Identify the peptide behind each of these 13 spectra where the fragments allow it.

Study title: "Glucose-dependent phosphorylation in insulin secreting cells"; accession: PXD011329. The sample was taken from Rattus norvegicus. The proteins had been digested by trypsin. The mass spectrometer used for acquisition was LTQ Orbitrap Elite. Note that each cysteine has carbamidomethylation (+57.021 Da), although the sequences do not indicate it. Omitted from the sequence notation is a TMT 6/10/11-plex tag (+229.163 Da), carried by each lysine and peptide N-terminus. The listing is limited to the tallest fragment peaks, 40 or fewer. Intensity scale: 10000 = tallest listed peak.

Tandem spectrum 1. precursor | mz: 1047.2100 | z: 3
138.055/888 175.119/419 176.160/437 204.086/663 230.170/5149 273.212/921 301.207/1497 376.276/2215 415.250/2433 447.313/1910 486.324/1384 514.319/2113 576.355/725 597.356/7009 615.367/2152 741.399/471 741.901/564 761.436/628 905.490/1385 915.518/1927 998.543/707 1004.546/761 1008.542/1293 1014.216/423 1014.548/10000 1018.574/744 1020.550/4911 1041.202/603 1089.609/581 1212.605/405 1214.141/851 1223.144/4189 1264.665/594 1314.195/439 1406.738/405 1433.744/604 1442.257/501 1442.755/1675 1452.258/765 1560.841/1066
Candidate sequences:
#1 ANVTPQS(ph)SSELRPTTTAALGSGQEAK (prob. 0.45)
#2 ANVTPQSS(ph)SELRPTTTAALGSGQEAK (prob. 0.25)
#3 ANVTPQSSS(ph)ELRPTTTAALGSGQEAK (prob. 0.15)
#4 ANVT(ph)PQSSSELRPTTTAALGSGQEAK (prob. 0.10)
These differ only in where the modification sits.
Neutral mass: 3138.608 Da
Peaks accounted for, taking the likeliest candidate: 230.170 intact tag, 273.212 a1, 301.207 b1, 376.276 y1, 415.250 b2, 447.313 y2, 486.324 a3, 514.319 b3, 576.355 y3, 597.356 b4-H2O, 615.367 b4, 741.399 b12-H3PO4++, 741.901 b12-H3PO4++ isotope, 761.436 y5, 905.490 y7, 915.518 y16++, 1014.548 precursor-H3PO4+++, 1018.574 y8, 1041.202 precursor-H2O+++, 1089.609 y9, 1212.605 b10-H3PO4, 1214.141 y22-H3PO4++, 1264.665 y23-H3PO4++, 1314.195 y24-H3PO4++, 1560.841 y14

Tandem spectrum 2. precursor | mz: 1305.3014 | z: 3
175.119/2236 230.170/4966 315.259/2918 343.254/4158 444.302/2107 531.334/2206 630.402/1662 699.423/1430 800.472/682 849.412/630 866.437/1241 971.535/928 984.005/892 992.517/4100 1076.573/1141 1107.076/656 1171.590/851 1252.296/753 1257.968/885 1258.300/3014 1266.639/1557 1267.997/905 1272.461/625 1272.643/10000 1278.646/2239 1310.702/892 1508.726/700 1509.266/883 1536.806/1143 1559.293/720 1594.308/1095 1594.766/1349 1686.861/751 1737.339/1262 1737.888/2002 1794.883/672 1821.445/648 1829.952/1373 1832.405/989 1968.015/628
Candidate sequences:
#1 ITSVS(ph)TGNLCTEEQTPPPRPEAYPIPTQTYTR (prob. 0.60)
#2 ITSVST(ph)GNLCTEEQTPPPRPEAYPIPTQTYTR (prob. 0.30)
These differ only in where the modification sits.
Neutral mass: 3912.882 Da
Peaks accounted for, taking the likeliest candidate: 175.119 y1, 230.170 intact tag, 315.259 a1, 343.254 b1, 444.302 b2, 531.334 b3, 630.402 b4, 699.423 b5-H3PO4, 800.472 b6-H3PO4, 849.412 y7-NH3, 866.437 y7, 971.535 b8-H3PO4, 984.005 y17-NH3++, 992.517 y17++, 1076.573 y9, 1107.076 y19++, 1171.590 y20++, 1272.643 precursor-H3PO4+++, 1508.726 y26++, 1737.339 y31-H3PO4++

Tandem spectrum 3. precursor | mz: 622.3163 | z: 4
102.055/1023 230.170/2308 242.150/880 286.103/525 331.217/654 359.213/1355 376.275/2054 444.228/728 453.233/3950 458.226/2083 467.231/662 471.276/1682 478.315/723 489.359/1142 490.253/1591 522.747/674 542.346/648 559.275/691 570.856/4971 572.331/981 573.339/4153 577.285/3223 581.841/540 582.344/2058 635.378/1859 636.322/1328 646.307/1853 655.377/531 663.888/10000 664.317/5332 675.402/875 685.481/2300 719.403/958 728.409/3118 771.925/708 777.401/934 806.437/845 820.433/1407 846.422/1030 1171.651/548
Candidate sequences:
#1 EMSSLS(ph)SEGEGQNRPVLK (prob. 0.90)
#2 EMSSLSS(ph)EGEGQNRPVLK (prob. 0.10)
These differ only in where the modification sits.
Neutral mass: 2485.236 Da
Peaks accounted for, taking the likeliest candidate: 102.055 Imm-E, 230.170 intact tag, 331.217 a1, 359.213 b1, 376.275 y1, 478.315 y6++, 489.359 y2, 490.253 b2, 542.346 y7++, 559.275 b3-H2O, 570.856 y8++, 577.285 b3, 635.378 y9++, 636.322 a4, 646.307 b4-H2O, 655.377 y10-NH3++, 663.888 y10++, 664.317 b4, 685.481 y4, 719.403 y11-H2O++, 728.409 y11++, 771.925 y12++, 777.401 b5, 806.437 y13-H3PO4++, 846.422 b6-H3PO4

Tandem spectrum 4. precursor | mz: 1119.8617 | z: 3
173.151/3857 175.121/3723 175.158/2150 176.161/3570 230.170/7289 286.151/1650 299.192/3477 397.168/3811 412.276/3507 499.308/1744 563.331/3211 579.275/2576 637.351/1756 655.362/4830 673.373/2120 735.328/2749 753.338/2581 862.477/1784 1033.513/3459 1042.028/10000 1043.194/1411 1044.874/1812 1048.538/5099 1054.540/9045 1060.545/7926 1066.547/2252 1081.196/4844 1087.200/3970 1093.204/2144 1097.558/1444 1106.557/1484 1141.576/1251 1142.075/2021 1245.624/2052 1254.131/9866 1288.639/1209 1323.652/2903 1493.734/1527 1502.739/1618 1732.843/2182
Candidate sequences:
#1 S(ph)LSSS(ph)PQAQPPRPAELSDEEVAELFQR (prob. 0.80)
#2 S(ph)LSS(ph)SPQAQPPRPAELSDEEVAELFQR (prob. 0.05)
These differ only in where the modification sits.
Neutral mass: 3356.563 Da
Peaks accounted for, taking the likeliest candidate: 175.121 y1, 230.170 intact tag, 286.151 y2-NH3, 397.168 b1, 412.276 b2-H3PO4, 499.308 b3-H3PO4, 563.331 y4, 579.275 b3-H2O, 753.338 b5-H3PO4, 862.477 y7, 1033.513 y18-NH3++, 1042.028 y18++, 1087.200 precursor-H3PO4+++, 1141.576 y20++, 1142.075 y20++ isotope, 1245.624 y22-NH3++, 1254.131 y22++, 1288.639 y23-H3PO4++, 1732.843 y15

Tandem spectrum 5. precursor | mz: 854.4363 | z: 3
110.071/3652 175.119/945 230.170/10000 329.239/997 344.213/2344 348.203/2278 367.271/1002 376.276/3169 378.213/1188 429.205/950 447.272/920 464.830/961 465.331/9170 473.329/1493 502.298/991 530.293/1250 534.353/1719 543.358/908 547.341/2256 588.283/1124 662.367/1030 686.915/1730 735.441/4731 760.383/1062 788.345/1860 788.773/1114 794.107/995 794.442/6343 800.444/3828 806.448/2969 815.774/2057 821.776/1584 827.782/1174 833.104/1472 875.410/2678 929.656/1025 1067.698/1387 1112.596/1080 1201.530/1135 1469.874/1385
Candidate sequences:
#1 NWTEDM(ox)EGGISS(ph)PVKK (prob. 0.85)
#2 NWTEDM(ox)EGGIS(ph)SPVKK (prob. 0.15)
These differ only in where the modification sits.
Neutral mass: 2560.287 Da
Peaks accounted for, taking the likeliest candidate: 230.170 intact tag, 344.213 b1, 367.271 y2++, 376.276 y1, 465.331 y4++, 502.298 a2, 530.293 b2, 543.358 y6-H3PO4++, 760.383 b4, 821.776 precursor-H3PO4+++, 833.104 precursor-CH4SO+++, 875.410 b5, 929.656 y4, 1201.530 b9-CH4SO

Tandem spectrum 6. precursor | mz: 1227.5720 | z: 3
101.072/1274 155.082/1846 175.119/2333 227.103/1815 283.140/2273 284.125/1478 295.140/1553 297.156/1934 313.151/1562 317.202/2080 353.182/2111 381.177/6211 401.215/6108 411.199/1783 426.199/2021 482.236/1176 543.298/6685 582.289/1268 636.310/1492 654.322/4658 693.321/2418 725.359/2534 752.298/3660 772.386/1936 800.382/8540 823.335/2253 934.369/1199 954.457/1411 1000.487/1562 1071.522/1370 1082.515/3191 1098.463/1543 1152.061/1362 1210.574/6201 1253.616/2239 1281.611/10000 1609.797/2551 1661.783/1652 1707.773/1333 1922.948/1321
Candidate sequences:
#1 SPEPCPGQQAPGPEPSQPAQELAFQAPSS(ph)PER (prob. 0.85)
#2 SPEPCPGQQAPGPEPSQPAQELAFQAPS(ph)SPER (prob. 0.05)
These differ only in where the modification sits.
Neutral mass: 3679.694 Da
Peaks accounted for, taking the likeliest candidate: 101.072 Imm-Q, 155.082 int(PG), 175.119 y1, 227.103 int(PE), 283.140 int(PGQ), 284.125 int(GPE), 295.140 int(PSQ-H2O), 297.156 int(QAP), 313.151 int(PSQ), 317.202 b1, 381.177 int(PGPE), 401.215 y3, 411.199 int(PGQQ), 426.199 int(PAQE), 482.236 int(PGQQA), 543.298 b3, 654.322 y6-H3PO4, 725.359 y7-H3PO4, 752.298 y6, 772.386 a5, 800.382 b5, 823.335 y7, 934.369 y8-NH3, 954.457 b7, 1000.487 y9-H3PO4, 1071.522 y10-H3PO4, 1082.515 b8, 1098.463 y9, 1210.574 b9, 1253.616 a10, 1281.611 b10, 1609.797 y15-H3PO4, 1661.783 b14, 1707.773 y15

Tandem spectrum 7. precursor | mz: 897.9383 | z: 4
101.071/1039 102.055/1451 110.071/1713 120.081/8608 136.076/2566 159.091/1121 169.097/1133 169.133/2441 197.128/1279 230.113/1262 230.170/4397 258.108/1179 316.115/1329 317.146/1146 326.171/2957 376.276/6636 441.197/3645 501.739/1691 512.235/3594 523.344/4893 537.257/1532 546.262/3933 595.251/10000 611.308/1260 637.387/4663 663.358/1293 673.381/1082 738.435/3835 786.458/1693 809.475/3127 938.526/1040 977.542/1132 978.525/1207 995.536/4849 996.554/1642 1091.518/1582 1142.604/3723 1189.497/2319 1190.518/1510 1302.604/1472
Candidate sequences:
#1 TSSTGS(ph)SSNALFSTQAPVEDAVFGEATNFK (prob. 0.35)
#2 TSSTGSS(ph)SNALFSTQAPVEDAVFGEATNFK (prob. 0.20)
#3 TSSTGSSS(ph)NALFSTQAPVEDAVFGEATNFK (prob. 0.10)
#4 TSS(ph)TGSSSNALFSTQAPVEDAVFGEATNFK (prob. 0.05)
These differ only in where the modification sits.
Neutral mass: 3587.724 Da
Peaks accounted for, taking the likeliest candidate: 101.071 Imm-Q, 102.055 Imm-E, 120.081 Imm-F, 169.097 int(AP), 169.133 int(PV-CO), 197.128 int(PV), 230.113 int(TQ), 230.170 intact tag, 258.108 int(GEA), 316.115 int(EDA), 317.146 int(STQ), 326.171 int(PVE), 376.276 y1, 441.197 int(PVED), 512.235 int(PVEDA), 523.344 y2, 611.308 int(PVEDAV), 637.387 y3, 663.358 b5, 738.435 y4, 809.475 y5, 995.536 y7, 1091.518 b10-H3PO4, 1142.604 y8, 1189.497 b10

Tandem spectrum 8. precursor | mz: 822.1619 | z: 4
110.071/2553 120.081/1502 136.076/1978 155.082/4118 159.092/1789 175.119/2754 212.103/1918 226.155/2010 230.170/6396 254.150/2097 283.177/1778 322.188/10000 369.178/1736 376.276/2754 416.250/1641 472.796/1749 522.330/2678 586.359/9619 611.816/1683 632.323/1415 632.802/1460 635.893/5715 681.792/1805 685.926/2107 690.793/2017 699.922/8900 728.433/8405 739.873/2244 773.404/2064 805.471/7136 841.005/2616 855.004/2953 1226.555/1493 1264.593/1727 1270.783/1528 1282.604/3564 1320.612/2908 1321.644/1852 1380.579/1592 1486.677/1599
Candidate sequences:
#1 DKELVQVQGPGVVPGVDNES(ph)AS(ph)SSIR (prob. 0.20)
#2 DKELVQVQGPGVVPGVDNES(ph)ASS(ph)SIR (prob. 0.20)
#3 DKELVQVQGPGVVPGVDNES(ph)ASSS(ph)IR (prob. 0.15)
#4 DKELVQVQGPGVVPGVDNESAS(ph)S(ph)SIR (prob. 0.15)
These differ only in where the modification sits.
Neutral mass: 3284.618 Da
Peaks accounted for, taking the likeliest candidate: 155.082 int(GP), 175.119 y1, 212.103 int(GPG), 230.170 intact tag, 254.150 int(PGV), 369.178 int(PGVD), 416.250 b3++, 472.796 b4++, 522.330 b5++, 586.359 b6++, 635.893 b7++, 690.793 y13-H3PO4++, 699.922 b8++, 728.433 b9++, 805.471 b11++, 855.004 b12++, 1270.783 b7, 1380.579 y13-H3PO4

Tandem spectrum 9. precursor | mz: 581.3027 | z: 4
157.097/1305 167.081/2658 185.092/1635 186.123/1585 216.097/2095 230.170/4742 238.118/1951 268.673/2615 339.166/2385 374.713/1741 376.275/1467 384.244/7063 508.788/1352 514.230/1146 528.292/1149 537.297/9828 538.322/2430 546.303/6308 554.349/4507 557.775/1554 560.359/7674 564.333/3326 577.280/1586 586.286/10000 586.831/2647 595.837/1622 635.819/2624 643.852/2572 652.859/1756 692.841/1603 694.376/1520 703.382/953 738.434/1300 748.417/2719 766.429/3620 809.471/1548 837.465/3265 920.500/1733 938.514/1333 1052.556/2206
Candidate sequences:
#1 PGPTPSATNVGSSGRS(ph)PSK (prob. 0.70)
#2 PGPTPSATNVGSS(ph)GRSPSK (prob. 0.15)
#3 PGPTPSATNVGS(ph)SGRSPSK (prob. 0.10)
These differ only in where the modification sits.
Neutral mass: 2321.182 Da
Peaks accounted for, taking the likeliest candidate: 157.097 int(VG), 167.081 int(PS-H2O), 185.092 int(PS), 216.097 int(TN), 230.170 intact tag, 376.275 y1, 384.244 b2, 508.788 y8-H3PO4++, 537.297 y9-H3PO4++, 557.775 y8++, 560.359 y3, 564.333 b4-H2O, 577.280 y9-H2O++, 586.286 y9++, 586.831 y10-H3PO4++, 635.819 y10++, 643.852 y11-H3PO4++, 692.841 y11++, 694.376 y12-H3PO4++, 738.434 a6, 748.417 b6-H2O, 766.429 b6, 809.471 a7, 837.465 b7, 920.500 b8-H2O, 938.514 b8, 1052.556 b9

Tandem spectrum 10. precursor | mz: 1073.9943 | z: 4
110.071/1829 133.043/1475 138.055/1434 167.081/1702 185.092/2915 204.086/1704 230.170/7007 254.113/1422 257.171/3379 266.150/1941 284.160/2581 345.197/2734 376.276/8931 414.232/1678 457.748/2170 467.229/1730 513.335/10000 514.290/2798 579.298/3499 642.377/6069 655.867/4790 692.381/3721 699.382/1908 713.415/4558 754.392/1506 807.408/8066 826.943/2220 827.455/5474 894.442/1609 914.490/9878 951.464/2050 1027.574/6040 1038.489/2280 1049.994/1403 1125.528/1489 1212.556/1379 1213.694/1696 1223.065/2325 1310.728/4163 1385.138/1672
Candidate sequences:
#1 DSFIDSGSSSCTS(ph)SSSKTNS(ph)PSASPSVLSNAEHK (prob. 0.15)
#2 DSFIDSGSSSCTSS(ph)SSKTNS(ph)PSASPSVLSNAEHK (prob. 0.10)
#3 DSFIDSGSSSCTSSS(ph)SKTNS(ph)PSASPSVLSNAEHK (prob. 0.10)
#4 DSFIDSGSSSCTSSSS(ph)KTNS(ph)PSASPSVLSNAEHK (prob. 0.10)
These differ only in where the modification sits.
Neutral mass: 4291.948 Da
Peaks accounted for, taking the likeliest candidate: 110.071 Imm-H, 133.043 Imm-C(cam), 167.081 int(PS-H2O), 185.092 int(PS), 230.170 intact tag, 257.171 y2++, 266.150 int(PSV-H2O), 284.160 int(PSV), 345.197 b1, 376.276 y1, 414.232 y5++, 457.748 y6++, 513.335 y2, 514.290 y7++, 579.298 b3, 642.377 y3, 655.867 y10++, 692.381 b4, 699.382 y11++, 713.415 y4, 807.408 b5, 826.943 y14++, 827.455 y5, 894.442 b6, 914.490 y6, 951.464 b7, 1027.574 y7, 1038.489 b8, 1125.528 b9, 1212.556 b10, 1310.728 y10

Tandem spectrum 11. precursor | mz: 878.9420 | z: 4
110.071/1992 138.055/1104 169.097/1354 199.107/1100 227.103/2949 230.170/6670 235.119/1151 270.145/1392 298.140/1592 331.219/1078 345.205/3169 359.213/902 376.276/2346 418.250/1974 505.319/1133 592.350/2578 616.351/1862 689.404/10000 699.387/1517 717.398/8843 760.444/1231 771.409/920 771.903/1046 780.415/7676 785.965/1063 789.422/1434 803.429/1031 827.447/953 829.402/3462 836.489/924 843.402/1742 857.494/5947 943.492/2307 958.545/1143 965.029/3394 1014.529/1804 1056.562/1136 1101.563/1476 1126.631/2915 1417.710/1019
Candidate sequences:
#1 TSPTTPEASTTNS(ph)PCTSKPATPAPSEK (prob. 0.98)
Neutral mass: 3511.739 Da
Peaks accounted for: 169.097 int(PA), 199.107 int(PT), 227.103 int(PE), 230.170 intact tag, 270.145 int(PAT), 298.140 int(PEA), 331.219 b1, 345.205 y4++, 376.276 y1, 418.250 b2, 505.319 y2, 592.350 y3, 616.351 b4, 689.404 y4, 699.387 b5-H2O, 717.398 b5, 760.444 y5, 785.965 y11++, 803.429 int(PCTSK), 836.489 y12++, 857.494 y6, 943.492 b7, 958.545 y7, 965.029 y14++, 1014.529 b8, 1056.562 y16-H3PO4++, 1101.563 b9, 1126.631 y9, 1417.710 b12

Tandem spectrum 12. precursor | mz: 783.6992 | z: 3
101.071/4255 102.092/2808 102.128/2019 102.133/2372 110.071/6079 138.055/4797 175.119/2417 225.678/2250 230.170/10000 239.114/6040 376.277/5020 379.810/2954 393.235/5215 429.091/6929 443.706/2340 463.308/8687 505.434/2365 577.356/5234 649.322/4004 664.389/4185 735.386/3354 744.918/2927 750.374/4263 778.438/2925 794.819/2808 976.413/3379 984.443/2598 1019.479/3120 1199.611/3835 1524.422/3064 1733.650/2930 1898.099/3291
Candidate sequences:
#1 MSGGSTM(ox)SSGGGNTNNSNSK (prob. 0.90)
Neutral mass: 2348.076 Da
Peaks accounted for: 376.277 y1, 463.308 y2, 577.356 y3, 649.322 b5, 664.389 y4, 750.374 b6, 778.438 y5, 984.443 b8

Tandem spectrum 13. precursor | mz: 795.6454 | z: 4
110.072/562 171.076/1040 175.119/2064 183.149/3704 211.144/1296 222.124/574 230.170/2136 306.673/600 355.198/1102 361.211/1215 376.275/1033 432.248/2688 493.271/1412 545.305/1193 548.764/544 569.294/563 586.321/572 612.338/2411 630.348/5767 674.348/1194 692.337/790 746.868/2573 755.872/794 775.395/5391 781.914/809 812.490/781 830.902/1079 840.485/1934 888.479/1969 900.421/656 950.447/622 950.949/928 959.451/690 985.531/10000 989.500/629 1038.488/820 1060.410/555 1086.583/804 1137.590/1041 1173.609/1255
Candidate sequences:
#1 MAPTPIPTRS(ph)PSDSSTASTPITEQIER (prob. 0.75)
#2 MAPTPIPTRSPS(ph)DSSTASTPITEQIER (prob. 0.10)
#3 MAPTPIPT(ph)RSPSDSSTASTPITEQIER (prob. 0.10)
These differ only in where the modification sits.
Neutral mass: 3178.552 Da
Peaks accounted for, taking the likeliest candidate: 175.119 y1, 183.149 int(PI-CO), 211.144 int(PI), 230.170 intact tag, 361.211 b1, 432.248 b2, 493.271 y8++, 545.305 y4, 569.294 int(PITEQ), 612.338 b4-H2O, 630.348 b4, 674.348 y5, 775.395 y6, 781.914 b13-H3PO4++, 812.490 a6, 830.902 b13++, 840.485 b6, 888.479 y7, 959.451 b16-H2O++, 985.531 y8, 1038.488 b18-H2O++, 1086.583 y9, 1173.609 y10